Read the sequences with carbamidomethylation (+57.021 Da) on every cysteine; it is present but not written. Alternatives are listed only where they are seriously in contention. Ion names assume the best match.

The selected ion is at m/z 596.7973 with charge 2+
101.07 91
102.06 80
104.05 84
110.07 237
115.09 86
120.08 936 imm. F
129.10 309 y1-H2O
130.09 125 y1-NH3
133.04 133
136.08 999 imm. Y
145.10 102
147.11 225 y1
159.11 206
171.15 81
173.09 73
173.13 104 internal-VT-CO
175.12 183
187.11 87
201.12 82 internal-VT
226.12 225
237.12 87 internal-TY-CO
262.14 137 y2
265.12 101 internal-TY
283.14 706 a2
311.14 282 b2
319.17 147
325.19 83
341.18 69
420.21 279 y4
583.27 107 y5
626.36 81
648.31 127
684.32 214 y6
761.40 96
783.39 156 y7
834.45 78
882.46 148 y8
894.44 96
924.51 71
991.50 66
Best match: FYVVTYTGDK, probability 99%
PTMs: none
Chemical formula: C57H81N11O17
Precursor mass error: -1.0 ppm
Neutral mass: 1191.580 Da

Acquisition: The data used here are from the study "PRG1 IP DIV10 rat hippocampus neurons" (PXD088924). Organism of origin: Rattus norvegicus. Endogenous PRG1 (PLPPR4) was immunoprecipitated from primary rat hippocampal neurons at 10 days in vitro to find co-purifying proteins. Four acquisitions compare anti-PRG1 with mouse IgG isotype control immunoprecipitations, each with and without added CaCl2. Recorded for this sample: material: primary hippocampal neurons, immunoprecipitate; time: 10 days in vitro. The protease used was trypsin. Measured on Q Exactive HF-X. Fragment m/z values are singly charged equivalents where a charge could be assigned, and as recorded otherwise.